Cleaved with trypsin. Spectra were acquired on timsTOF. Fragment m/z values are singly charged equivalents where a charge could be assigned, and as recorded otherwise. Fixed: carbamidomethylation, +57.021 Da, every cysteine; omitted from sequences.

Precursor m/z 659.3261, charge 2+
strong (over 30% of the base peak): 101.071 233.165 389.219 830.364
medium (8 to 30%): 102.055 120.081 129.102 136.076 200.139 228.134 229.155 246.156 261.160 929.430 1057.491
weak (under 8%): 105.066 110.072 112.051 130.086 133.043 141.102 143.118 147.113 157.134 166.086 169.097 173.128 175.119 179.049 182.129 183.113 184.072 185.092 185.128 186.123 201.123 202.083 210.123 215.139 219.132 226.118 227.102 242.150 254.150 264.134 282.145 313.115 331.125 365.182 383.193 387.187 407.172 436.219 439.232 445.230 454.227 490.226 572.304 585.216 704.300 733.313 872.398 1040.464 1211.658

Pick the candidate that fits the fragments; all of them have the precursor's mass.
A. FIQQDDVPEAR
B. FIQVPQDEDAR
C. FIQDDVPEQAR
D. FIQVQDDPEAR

B, namely FIQVPQDEDAR. Series b and y, matched ions: 6 for A, 9 for B, 6 for C and 7 for D.

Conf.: high
Fragment assignments: Imm-Q at 101.071, Imm-E at 102.055, Imm-F at 120.081, y1 at 175.119, QV-CO internal at 200.139, PQ internal at 226.118, QV internal at 228.134, a2 at 233.165, IQ internal at 242.150, y2 at 246.156, b2 at 261.160, b3 at 389.219, y7-NH3^2 at 407.172, y4 at 490.226, PQDED internal at 585.216, y6 at 733.313, y7 at 830.364, y8 at 929.430, y9-NH3 at 1040.464, y9 at 1057.491